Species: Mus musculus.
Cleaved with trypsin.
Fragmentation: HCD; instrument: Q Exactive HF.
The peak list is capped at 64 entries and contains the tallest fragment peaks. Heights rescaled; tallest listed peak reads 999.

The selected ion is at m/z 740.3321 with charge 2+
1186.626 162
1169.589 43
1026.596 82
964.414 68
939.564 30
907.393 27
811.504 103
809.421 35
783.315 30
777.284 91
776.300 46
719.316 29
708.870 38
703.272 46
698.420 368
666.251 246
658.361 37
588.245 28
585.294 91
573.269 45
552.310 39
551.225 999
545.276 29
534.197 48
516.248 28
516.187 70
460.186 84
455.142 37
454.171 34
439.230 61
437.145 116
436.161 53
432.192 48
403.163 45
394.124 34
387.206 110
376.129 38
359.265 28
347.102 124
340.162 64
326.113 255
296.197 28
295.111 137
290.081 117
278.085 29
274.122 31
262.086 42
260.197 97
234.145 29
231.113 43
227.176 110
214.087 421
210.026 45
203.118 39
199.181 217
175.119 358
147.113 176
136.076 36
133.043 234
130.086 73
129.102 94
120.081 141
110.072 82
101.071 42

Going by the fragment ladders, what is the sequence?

The 2+ precursor at m/z 740.3321 corresponds to a neutral mass of 1478.650 Da.

y series (read from the C-terminus; start 19.018, water plus a proton):
y1 175.119: +156.101 = R
y2 326.113: +150.994 = C(+47.98)
y3 454.171: +128.058 = Q
y4 551.225: +97.054 = P
y5 666.251: +115.026 = D
y7 907.393: +241.142 = a gap that fits L/I + Q (order open)
y8 964.414: +57.021 = G
Between the last y ion and the whole peptide (MH+): 515.24 = a stretch of undetermined residues

b ions, from the N-terminus, starting at a proton (1.007):
b2 227.176: +226.169 = tentatively L/I + L/I
b3 387.206: +160.030 = C(+57.02)
b4 516.248: +129.042 = E
b5 573.269: +57.021 = G

Combined: <226.169>C[Carbamidomethyl]EG<241.142>DPQC[Trioxidation]R. These steps give only the mass of each gap.

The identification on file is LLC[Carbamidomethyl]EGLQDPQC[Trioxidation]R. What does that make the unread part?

The gap of 226.169 is LL, calculated 226.168.
The gap of 241.142 is LQ, calculated 241.143.
The peptide's calculated mass is 1478.649 Da.

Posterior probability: 90%
Peak labels: 175.119 -> y1+ | 326.113 -> y2+ | 454.171 -> y3+ | 551.225 -> y4+ | 666.251 -> y5+ | 907.393 -> y7+ | 964.414 -> y8+ | 227.176 -> b2+ | 387.206 -> b3+ | 516.248 -> b4+ | 573.269 -> b5+ | 436.161 -> y3-H2O+ | 437.145 -> y3-NH3+ | 534.197 -> y4-NH3+ | 776.300 -> y6-H2O+ | 777.284 -> y6-NH3+ | 199.181 -> a2+ | 545.276 -> a5+ | 262.086 -> int(C[Carbamidomethyl]E-CO) | 274.122 -> int(LC[Carbamidomethyl]) | 290.081 -> int(C[Carbamidomethyl]E) | 347.102 -> int(C[Carbamidomethyl]EG) | 403.163 -> int(LC[Carbamidomethyl]E) | 460.186 -> int(LC[Carbamidomethyl]EG) | 101.071 -> Q immonium | 133.043 -> C(cam) immonium